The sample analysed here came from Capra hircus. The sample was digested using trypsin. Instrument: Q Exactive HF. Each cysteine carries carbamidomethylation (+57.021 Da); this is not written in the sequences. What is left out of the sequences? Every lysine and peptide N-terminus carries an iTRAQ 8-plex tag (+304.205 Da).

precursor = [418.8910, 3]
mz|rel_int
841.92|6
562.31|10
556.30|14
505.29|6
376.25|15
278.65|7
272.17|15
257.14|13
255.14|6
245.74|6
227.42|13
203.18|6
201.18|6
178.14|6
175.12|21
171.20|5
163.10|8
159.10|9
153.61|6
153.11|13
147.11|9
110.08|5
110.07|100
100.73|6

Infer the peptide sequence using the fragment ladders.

Taking the precursor at m/z 418.8910 with its charge of 3+, we get a neutral mass of 1253.651 Da.

y-ion series, C-terminus onward, starting at 19.018 (water plus a proton):
y1 175.12: +156.10 = R
y2 272.17: +97.05 = P
y4 556.30: +284.13 = a gap that fits F + H (order open)
The last y ion falls 698.36 short of MH+, which corresponds to a gap, left open

Reading the b ions from the N-terminus, with a proton (1.007) as the start:
b1 376.25: +375.24 = A with the terminal +304.21
b2 505.29: +129.04 = E
b3 562.31: +57.02 = G

b 562.31 plus y 556.30 differs from the neutral mass plus two protons by 137.06 = H

What the steps support is AEGH<284.13>PR; they leave the rest open.

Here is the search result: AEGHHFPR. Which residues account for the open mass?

The gap of 284.13 is HF, calculated 284.127.
Total: 1253.657 Da calculated, 1253.651 Da from the precursor.

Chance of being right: 99%
Marked peaks:
y1 175.12
y2 272.17
y4 556.30
y4^2 278.65
b1 376.25
b2 505.29
b3 562.31
y2-17 255.14
imm(H) 110.07